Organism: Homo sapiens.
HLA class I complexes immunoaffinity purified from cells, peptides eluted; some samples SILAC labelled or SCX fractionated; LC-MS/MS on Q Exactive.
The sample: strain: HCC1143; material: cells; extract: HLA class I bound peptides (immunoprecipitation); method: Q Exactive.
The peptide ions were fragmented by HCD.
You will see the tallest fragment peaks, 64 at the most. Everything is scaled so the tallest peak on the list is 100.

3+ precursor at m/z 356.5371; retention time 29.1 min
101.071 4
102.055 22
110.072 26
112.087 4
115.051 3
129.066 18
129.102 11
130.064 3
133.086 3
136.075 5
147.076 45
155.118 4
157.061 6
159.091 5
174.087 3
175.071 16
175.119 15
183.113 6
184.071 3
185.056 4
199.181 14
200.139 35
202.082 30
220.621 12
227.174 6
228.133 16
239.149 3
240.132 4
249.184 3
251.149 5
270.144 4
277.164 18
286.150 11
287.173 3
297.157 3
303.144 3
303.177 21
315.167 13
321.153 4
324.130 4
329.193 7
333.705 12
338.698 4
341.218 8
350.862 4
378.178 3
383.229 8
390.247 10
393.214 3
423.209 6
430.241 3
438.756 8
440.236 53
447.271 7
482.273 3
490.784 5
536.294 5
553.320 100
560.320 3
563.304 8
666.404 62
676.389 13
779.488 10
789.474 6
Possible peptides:
1. SSNLILHQR (likely, 70%)
2. SSNLIIHQR (long shot, 15%)
3. SSNLLLHQR (long shot, 15%)
Neutral mass: 1066.589 Da
Peak annotations (first sequence): 553.320: y4, 666.404: y5, 440.236: y3, 147.076: a2, 200.139: internal-NL-CO, 202.082: internal-SN, 110.072: H immonium, 303.177: y2, 277.164: y4++, 175.071: b2, 228.133: internal-NL, 175.119: y1, 199.181: internal-LI-CO, 315.167: internal-SNL, 220.621: y3++, 333.705: y5++, 286.150: y2-NH3, 779.488: y6, 390.247: y6++, 438.756: y7-NH3++, 341.218: internal-NLI, 447.271: y7++, 423.209: y3-NH3, 157.061: b2-H2O, 227.174: internal-LI, 490.784: y8++, 536.294: y4-NH3, 251.149: internal-LH, 350.862: precursor-NH3+++, 112.087: R-NH3 immonium, 101.071: Q immonium, 297.157: internal-SNL-H2O, 482.273: y8-NH3++, 174.087: internal-SN-CO, 184.071: internal-SN-H2O